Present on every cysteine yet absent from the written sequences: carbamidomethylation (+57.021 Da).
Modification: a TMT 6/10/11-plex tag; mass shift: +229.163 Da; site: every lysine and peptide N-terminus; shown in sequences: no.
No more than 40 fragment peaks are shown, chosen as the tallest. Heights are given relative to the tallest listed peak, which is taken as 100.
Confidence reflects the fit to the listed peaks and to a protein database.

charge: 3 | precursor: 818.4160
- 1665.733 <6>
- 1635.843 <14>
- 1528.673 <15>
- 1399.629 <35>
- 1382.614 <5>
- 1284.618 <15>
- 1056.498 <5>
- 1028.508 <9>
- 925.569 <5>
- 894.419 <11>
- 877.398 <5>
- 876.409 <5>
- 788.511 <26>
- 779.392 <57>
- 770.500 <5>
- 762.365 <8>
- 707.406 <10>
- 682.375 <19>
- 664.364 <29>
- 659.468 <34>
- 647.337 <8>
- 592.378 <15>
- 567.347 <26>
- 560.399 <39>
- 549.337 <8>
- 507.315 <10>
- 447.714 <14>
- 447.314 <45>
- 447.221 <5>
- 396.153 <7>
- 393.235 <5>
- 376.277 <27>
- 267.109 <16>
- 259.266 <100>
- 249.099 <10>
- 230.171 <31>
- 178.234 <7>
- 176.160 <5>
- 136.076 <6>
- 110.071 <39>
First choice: YRDN[+0.9840]NYLDDEHEVIAK - confident, 99%
Mods: deamidation on N4 | Formula: C102[13C]8H167N25[15N]2O36 | Calculated monoisotopic mass: 2452.2276 Da | Mass error: -0.6 ppm | Cleavages seen: 14 of 15 | From protein: Spore coat protein E (cotE, P14016) | Species: Bacillus subtilis | Measured neutral mass: 2452.226 Da | Order taken from the database: L7-D8
Peaks accounted for:
- 1665.733 <6> b11+
- 1635.843 <14> unknown
- 1528.673 <15> b10+
- 1399.629 <35> b9+
- 1382.614 <5> b9-NH3+
- 1284.618 <15> b8+
- 1056.498 <5> b6+
- 1028.508 <9> a6+
- 925.569 <5> y6+
- 894.419 <11> unknown
- 877.398 <5> unknown
- 876.409 <5> b5-NH3+
- 788.511 <26> y5+
- 779.392 <57> b4+
- 770.500 <5> y5-H2O+
- 762.365 <8> b4-NH3+
- 707.406 <10> unknown
- 682.375 <19> unknown
- 664.364 <29> b3+
- 659.468 <34> y4+
- 647.337 <8> b3-NH3+
- 592.378 <15> unknown
- 567.347 <26> unknown
- 560.399 <39> y3+
- 549.337 <8> b2+
- 507.315 <10> unknown
- 447.714 <14> unknown
- 447.314 <45> y2+
- 447.221 <5> b5++
- 396.153 <7> internal EHE
- 393.235 <5> b1+
- 376.277 <27> y1+
- 267.109 <16> internal EH
- 259.266 <100> unknown
- 249.099 <10> internal EH-H2O
- 230.171 <31> cleaved tag
- 178.234 <7> unknown
- 176.160 <5> unknown
- 136.076 <6> imm. Y
- 110.071 <39> imm. H

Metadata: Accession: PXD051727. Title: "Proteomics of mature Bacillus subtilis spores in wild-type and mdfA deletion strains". Species: Bacillus subtilis PY79. The sample: strain: PY79; material: mature spores; extract: high pH reversed-phase peptide fraction; fraction: 1. Peptides were produced with trypsin as the protease. The peptides were measured on Orbitrap Fusion.